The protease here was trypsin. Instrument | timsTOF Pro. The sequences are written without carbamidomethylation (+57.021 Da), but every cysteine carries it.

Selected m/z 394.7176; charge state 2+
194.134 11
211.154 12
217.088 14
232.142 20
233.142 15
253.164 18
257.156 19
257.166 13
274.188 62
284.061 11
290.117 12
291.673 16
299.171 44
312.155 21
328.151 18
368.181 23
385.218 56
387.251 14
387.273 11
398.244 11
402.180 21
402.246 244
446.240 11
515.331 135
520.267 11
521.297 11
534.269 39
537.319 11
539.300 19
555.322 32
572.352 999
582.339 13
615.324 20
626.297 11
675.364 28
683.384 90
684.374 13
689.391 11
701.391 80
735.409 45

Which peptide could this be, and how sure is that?
SEGLQVR
Estimated probability: 0.99
Also possible: -

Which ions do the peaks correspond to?
  274.188 y_2
  402.246 y_3
  515.331 y_4
  572.352 y_5
  701.391 y_6
  385.218 y_3-NH3
  555.322 y_5-NH3
  683.384 y_6-H2O
  684.374 y_6-NH3
  299.171 internal GLQ

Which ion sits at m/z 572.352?
m/z 572.352 is identified as y_5, representing the last 5 residues (GLQVR), charge 1+.